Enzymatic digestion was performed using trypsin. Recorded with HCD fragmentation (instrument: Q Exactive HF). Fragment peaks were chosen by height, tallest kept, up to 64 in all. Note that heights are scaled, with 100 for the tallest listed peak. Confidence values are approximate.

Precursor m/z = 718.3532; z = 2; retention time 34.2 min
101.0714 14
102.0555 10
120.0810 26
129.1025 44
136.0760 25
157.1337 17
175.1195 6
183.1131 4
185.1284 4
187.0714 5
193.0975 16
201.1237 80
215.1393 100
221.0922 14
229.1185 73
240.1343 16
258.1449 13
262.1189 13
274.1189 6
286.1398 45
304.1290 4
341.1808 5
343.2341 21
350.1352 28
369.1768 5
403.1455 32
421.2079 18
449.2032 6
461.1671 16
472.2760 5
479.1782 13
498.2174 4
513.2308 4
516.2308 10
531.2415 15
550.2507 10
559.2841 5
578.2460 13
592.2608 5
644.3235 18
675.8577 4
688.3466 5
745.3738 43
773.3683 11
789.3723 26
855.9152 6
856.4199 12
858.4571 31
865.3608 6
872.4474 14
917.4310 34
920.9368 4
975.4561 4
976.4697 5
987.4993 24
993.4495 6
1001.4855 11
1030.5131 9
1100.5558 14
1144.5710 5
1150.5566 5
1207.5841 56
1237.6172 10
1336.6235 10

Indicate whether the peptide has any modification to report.
No, none.

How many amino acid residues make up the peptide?
Its length is 13 residues.

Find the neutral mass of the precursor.
Applying (m/z − 1.00728) × 2 yields 1434.692 Da.

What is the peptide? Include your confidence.
VEGYEIGSEEKPV (confidence 0.99)

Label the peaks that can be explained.
102.0555 imm E
136.0760 imm Y
187.0714 int(EG)
193.0975 int(GY-CO)
201.1237 a2
215.1393 y2
221.0922 int(GY)
229.1185 b2
258.1449 a3
286.1398 b3
343.2341 y3
350.1352 int(EGY)
403.1455 int(GSEE)
421.2079 a4
449.2032 b4
472.2760 y4
479.1782 int(EGYE)
550.2507 a5
578.2460 b5
688.3466 y6
745.3738 y7
858.4571 y8
987.4993 y9
1150.5566 y10
1207.5841 y11
1336.6235 y12

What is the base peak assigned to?
m/z 215.1393, ion y2, the last 2 residues (PV), charge 1+.

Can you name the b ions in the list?
b2, b3, b4 and b5.

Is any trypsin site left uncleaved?
No, none.